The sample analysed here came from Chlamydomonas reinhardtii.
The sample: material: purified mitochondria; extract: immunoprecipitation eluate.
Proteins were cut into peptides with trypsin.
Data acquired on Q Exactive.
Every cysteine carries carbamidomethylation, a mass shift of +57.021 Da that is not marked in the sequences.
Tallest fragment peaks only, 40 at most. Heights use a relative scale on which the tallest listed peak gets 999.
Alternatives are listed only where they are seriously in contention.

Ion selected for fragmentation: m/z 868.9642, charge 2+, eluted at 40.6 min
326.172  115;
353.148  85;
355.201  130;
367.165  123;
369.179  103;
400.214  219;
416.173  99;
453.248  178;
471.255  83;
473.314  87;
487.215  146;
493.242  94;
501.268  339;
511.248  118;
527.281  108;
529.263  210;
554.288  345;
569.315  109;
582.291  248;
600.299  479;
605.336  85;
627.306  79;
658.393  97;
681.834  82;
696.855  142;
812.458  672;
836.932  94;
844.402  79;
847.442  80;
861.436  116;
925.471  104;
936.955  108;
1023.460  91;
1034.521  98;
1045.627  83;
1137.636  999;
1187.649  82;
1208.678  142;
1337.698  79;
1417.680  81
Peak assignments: 658.393 y6 | 812.458 y8 | 1137.636 y11 | 569.315 y11 2+ | 1208.678 y12 | 1337.698 y13 | 400.214 b5 | 529.263 b6 | 600.299 b7 | 925.471 b10 | 511.248 b6-H2O | 582.291 b7-H2O | 501.268 a6 | 326.172 int(PLD) | 369.179 int(AEAP)
Match: ASGLAEAPLDPGAGELLR [90%]
Mods: none | Chemical formula: C75H125N21O26 | Matched intensity: 59% | Taxon: Chlamydomonas reinhardtii | Observed mass: 1735.914 Da | Residues whose order the peaks leave open: A1-A5, P8-D10, P11-G12, A13-R18